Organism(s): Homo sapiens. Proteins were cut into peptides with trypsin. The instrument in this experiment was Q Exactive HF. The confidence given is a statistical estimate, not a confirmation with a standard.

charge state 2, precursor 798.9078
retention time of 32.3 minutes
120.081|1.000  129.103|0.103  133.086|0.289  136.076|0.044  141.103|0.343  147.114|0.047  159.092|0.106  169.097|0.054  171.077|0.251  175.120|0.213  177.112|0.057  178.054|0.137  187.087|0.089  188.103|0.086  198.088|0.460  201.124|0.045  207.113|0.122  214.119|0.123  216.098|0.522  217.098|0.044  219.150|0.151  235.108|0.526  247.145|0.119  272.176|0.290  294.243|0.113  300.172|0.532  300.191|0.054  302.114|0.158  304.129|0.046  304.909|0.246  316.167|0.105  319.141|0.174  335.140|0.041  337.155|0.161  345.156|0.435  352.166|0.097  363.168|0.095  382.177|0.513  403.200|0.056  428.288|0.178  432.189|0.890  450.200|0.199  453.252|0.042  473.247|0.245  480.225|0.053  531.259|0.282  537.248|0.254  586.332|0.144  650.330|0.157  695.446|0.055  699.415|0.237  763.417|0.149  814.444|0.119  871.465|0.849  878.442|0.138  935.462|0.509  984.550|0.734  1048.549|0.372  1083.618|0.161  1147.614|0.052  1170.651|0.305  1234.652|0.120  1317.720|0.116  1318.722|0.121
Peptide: [+57.0215]-ASFSVLGDILGSAM[+15.9949]R, probability 0.70
Neutral mass: 1595.801 Da
Ions assigned: 120.08 is imm F | 432.19 is b4-18 | 871.47 is y9-64 | 984.55 is y10-64 | 235.11 is internal SF | 216.10 is b2 | 935.46 is y9 | 198.09 is b2-18 | 345.16 is b3-18 | 1048.55 is y10 | 1170.65 is y12-64 | 531.26 is b5-18 | 537.25 is y5 | 473.25 is y5-64 | 699.42 is y7-64 | 175.12 is y1 | 450.20 is b4 | 1083.62 is y11-64 | 650.33 is y6 | 763.42 is y7 | 586.33 is y6-64 | 878.44 is y8 | 207.11 is internal SF-28 | 1318.72 is y13-64 iso1 | 1234.65 is y12 | 814.44 is y8-64 | 1317.72 is y13-64 | 363.17 is b3 | 188.10 is a2 | 300.19 is internal SVL | 480.23 is y4 | 1147.61 is y11 | 217.10 is internal SF-18